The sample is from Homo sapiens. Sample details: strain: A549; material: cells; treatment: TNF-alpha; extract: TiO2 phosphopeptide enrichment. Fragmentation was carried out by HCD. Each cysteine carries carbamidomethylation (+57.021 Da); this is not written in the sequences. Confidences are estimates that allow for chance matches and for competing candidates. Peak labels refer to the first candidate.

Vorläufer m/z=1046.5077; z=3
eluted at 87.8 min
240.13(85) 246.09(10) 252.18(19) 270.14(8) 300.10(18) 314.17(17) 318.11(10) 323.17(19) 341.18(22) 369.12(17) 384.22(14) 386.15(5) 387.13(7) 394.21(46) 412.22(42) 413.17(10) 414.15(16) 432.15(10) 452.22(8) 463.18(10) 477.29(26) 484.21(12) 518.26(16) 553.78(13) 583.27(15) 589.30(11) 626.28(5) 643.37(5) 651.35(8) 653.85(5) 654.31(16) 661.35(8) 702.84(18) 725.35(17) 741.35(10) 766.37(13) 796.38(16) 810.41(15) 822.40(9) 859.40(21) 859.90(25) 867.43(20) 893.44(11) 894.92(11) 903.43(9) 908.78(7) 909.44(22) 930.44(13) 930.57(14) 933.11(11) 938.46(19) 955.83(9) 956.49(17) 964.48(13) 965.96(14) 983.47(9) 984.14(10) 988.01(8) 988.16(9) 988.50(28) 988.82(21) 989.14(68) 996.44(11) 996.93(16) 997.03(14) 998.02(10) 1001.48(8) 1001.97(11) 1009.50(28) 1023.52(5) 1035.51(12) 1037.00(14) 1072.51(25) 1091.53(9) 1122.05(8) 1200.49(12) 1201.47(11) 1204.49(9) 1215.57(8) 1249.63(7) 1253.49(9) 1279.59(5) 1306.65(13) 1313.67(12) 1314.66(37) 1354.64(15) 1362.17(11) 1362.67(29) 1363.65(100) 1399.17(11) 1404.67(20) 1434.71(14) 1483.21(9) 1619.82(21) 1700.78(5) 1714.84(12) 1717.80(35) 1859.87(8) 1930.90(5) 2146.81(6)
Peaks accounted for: 1717.80 [y16], 859.40 [y16^2+], 1859.87 [y18 +AA], 930.44 [y18^2+], 1930.90 [y19 +A], 965.96 [y19^2+], 1001.48 [y20^2+ +A], 1037.00 [y21^2+ +A], 1072.51 [y22^2+ +A], 1122.05 [y23^2+ +V], 1279.59 [y26^2+ +EDA], 1363.65 [y28^2+ +PA], 1434.71 [y30^2+ +AA], 1483.21 [y31^2+ +P], 989.14 [y31^3+], 270.14 [b3 +TAP], 341.18 [b4 +A], 412.22 [b5 +A], 1399.17 [b30^2+], 1700.78 [y16-NH3], 1306.65 [y27-NH3^2+], 1354.64 [y28-H2O^2+], 323.17 [b4-H2O], 394.21 [b5-H2O], 384.22 [a5], 240.13 [APA internal], 859.90 [y16^2+ 13C], 1001.97 [y20^2+ 13C]
Hits:
1. TAPAAPAEDAVAAAAAAPSEPSEPSRPSPQ[+0.9840]PKP (0.90)
Chemical formula: C135H213N37O49 | Calculated mass: 3136.5313 Da | Precursor error: -9.6 ppm | Intensity explained: 41% | Backbone bonds with an ion: 13 of 32 | Source protein: Pleckstrin homology-like domain family A member 2 (PHLDA2, Q53GA4) | Residues: 117-149 | Order not shown by the fragments: T1-A2, P6-A7, E8-A10, P18-Q30, P31-P33